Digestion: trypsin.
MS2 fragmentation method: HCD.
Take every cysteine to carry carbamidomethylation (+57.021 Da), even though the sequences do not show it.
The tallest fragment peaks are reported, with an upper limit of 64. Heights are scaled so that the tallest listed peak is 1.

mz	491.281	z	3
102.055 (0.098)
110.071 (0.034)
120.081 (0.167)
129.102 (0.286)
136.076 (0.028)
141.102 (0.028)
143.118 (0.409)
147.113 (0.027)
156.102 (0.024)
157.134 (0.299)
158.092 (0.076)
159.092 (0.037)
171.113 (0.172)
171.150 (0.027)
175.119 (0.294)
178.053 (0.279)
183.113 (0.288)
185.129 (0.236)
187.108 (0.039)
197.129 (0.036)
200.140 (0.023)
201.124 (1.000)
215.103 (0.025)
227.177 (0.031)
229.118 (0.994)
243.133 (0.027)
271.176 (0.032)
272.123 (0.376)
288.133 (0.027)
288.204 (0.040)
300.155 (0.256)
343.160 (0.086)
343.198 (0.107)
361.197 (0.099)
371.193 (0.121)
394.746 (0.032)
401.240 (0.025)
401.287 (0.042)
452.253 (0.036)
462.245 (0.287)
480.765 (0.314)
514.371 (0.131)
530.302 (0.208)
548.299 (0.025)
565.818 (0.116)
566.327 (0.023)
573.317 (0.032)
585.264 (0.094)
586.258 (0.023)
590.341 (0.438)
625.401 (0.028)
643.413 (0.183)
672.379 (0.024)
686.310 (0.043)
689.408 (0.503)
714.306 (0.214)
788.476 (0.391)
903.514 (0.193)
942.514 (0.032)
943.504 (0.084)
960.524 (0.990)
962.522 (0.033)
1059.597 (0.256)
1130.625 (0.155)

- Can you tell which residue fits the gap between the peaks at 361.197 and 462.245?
  The two peaks differ by 101.048; this matches threonine (T), residue mass 101.048.

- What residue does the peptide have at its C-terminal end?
  That is arginine (R).

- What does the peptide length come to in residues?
  13 residues in total.

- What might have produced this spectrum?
  IDLAVGDVVKTWR - near certain, 99%

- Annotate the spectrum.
  143.118 (int AV-CO), 157.134 (int LA-CO), 158.092 (y1-NH3), 159.092 (W immonium), 171.113 (int AV), 175.119 (y1), 185.129 (int LA), 187.108 (int DV-CO), 201.124 (a2), 215.103 (int DV), 229.118 (b2), 272.123 (int VGD), 288.133 (int TW), 300.155 (int DLA), 343.160 (int AVGD), 361.197 (y2), 371.193 (int VGDV), 394.746 (y6^2), 452.253 (y7^2), 462.245 (y3), 480.765 (y8^2), 530.302 (y9^2), 565.818 (y10^2), 573.317 (y4-NH3), 590.341 (y4), 672.379 (y5-NH3), 689.408 (y5), 788.476 (y6), 903.514 (y7), 942.514 (y8-H2O), 943.504 (y8-NH3), 960.524 (y8), 1059.597 (y9), 1130.625 (y10)

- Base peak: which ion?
  The signal at m/z 201.124 corresponds to a2, namely the first 2 residues (ID), charge 1+, minus CO.